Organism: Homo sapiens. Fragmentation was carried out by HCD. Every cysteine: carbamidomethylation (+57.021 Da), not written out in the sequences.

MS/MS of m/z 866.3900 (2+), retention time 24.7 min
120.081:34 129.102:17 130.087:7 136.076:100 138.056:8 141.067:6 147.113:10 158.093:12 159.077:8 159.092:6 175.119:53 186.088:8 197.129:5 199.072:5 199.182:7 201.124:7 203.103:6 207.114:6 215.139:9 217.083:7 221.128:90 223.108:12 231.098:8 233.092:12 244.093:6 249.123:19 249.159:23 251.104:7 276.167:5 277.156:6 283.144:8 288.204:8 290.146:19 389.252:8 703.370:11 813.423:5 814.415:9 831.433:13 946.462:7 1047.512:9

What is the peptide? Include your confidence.
TFYSADTDQGQELTR
Reliability: 99%

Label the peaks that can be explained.
120.081 = immonium F; 136.076 = immonium Y; 141.067 = SA-H2O internal; 158.093 = y1-NH3; 159.077 = SA internal; 175.119 = y1; 186.088 = QG internal; 197.129 = LT-H2O internal; 199.072 = DT-H2O internal; 215.139 = LT internal; 217.083 = DT internal; 221.128 = a2; 223.108 = YS-CO internal; 233.092 = YS-H2O internal; 244.093 = DQ internal; 249.123 = b2; 251.104 = YS internal; 276.167 = y2; 389.252 = y3; 703.370 = y6; 813.423 = y7-H2O; 814.415 = y7-NH3; 831.433 = y7; 946.462 = y8; 1047.512 = y9